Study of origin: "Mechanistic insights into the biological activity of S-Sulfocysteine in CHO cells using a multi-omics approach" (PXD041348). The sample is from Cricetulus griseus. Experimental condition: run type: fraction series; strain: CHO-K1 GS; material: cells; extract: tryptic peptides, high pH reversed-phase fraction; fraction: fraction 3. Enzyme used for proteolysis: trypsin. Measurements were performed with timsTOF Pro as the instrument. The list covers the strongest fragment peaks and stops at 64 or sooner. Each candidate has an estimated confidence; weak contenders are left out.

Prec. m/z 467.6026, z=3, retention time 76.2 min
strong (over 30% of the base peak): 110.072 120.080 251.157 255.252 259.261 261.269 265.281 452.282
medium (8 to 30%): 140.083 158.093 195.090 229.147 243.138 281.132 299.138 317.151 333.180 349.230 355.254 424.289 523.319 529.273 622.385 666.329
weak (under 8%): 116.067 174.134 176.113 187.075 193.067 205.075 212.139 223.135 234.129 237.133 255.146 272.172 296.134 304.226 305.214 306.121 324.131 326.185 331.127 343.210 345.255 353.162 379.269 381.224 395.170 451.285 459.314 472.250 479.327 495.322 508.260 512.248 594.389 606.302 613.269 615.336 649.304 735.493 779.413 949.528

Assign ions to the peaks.
y2 +PR: 272.172
y3 +A: 343.210
y4 +E: 472.250
y5 +G: 529.273
y6 +H: 666.329
y7 +L: 779.413
y9 +AV: 949.528
b1 +[+304.2071]-F: 452.282
b2 +A: 523.319
b3 +V: 622.385
y1-NH3: 158.093
y2-NH3: 255.146
y3-NH3: 326.185
y5-NH3: 512.248
y6-NH3: 649.304
a1: 424.289
a2: 495.322
a3: 594.389
int. HGE-H2O: 306.121
int. HGE: 324.131
Imm-H: 110.072
Imm-F: 120.080
whole tag: 305.214

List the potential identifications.
* [+304.2071]-FAVLHGEAPR | 99%